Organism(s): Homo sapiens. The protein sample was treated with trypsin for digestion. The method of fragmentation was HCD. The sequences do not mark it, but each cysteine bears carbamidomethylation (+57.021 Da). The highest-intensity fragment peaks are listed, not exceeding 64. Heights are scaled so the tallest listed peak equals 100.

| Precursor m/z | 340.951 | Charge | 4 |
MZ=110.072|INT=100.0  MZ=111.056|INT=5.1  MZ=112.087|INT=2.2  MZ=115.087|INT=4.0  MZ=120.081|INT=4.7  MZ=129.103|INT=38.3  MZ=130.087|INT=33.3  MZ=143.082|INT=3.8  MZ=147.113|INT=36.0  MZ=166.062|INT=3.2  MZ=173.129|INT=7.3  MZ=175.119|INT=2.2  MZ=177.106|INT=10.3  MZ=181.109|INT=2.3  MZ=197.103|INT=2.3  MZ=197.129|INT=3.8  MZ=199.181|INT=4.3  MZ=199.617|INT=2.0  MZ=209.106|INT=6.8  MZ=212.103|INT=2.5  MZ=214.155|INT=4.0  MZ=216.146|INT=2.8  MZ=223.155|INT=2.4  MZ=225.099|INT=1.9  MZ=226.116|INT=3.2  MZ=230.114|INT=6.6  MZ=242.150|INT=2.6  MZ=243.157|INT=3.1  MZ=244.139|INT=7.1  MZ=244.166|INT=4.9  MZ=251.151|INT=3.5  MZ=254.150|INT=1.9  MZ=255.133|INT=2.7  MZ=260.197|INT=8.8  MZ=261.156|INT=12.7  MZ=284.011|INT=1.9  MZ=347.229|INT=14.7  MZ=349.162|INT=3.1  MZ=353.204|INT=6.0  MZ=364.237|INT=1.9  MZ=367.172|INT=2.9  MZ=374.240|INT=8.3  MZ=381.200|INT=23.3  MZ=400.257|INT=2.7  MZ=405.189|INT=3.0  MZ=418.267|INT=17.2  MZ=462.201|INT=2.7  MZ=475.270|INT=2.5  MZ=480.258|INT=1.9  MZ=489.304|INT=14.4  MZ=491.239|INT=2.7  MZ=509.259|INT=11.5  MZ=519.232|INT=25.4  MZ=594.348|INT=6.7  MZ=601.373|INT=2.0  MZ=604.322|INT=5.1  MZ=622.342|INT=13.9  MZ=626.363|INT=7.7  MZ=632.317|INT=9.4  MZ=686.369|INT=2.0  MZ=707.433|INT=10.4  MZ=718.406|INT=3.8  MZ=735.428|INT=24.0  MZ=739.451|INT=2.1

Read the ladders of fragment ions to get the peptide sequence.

The uncharged mass of the precursor at m/z 340.951 (4+) is 1359.775 Da.

Reading the y ions from the C-terminus, with water plus a proton (19.018) as the start:
y1 147.113: +128.095 = K
y2 260.197: +113.084 = L/I
y3 347.229: +87.032 = S
y4 418.267: +71.038 = A
y5 489.304: +71.037 = A
y6 626.363: +137.059 = H
y7 739.451: +113.088 = L/I
Gap between the last y ion and the whole peptide (MH+): 621.33 = an unresolved gap

From the N-terminus, the b series, with one proton (1.007) as its origin:
b2 244.139: +243.132 = possibly D + K, or R + S (order not shown)
b3 381.200: +137.061 = H
b4 509.259: +128.059 = Q
b5 622.342: +113.083 = L/I
b6 735.428: +113.086 = L/I

That gives <gap 243.132>HQLLHAASLK; these steps do not settle the rest. L is written for L/I.

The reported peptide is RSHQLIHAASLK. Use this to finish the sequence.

RS accounts for the 243.132 gap (calc. 243.133).
Its calculated mass is 1359.774 Da, and the precursor gives 1359.775.

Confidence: 99%
Interpreted peaks: 110.072 = immonium H, 112.087 = immonium R-NH3, 115.087 = internal AA-CO, 129.103 = y1-H2O, 130.087 = y1-NH3, 143.082 = internal AA, 147.113 = y1, 197.103 = internal SH-CO, 212.103 = internal AAS-H2O, 214.155 = internal QL-CO, 216.146 = a2, 223.155 = internal IH-CO, 225.099 = internal SH, 230.114 = internal AAS, 242.150 = internal QL, 244.139 = b2, 251.151 = internal IH, 255.133 = b4++, 260.197 = y2, 347.229 = y3, 353.204 = a3, 364.237 = internal LIH, 367.172 = internal HAAS, 381.200 = b3, 400.257 = y4-H2O, 418.267 = y4, 489.304 = y5, 509.259 = b4, 594.348 = a5, 622.342 = b5, 626.363 = y6, 707.433 = a6, 718.406 = b6-NH3, 735.428 = b6, 739.451 = y7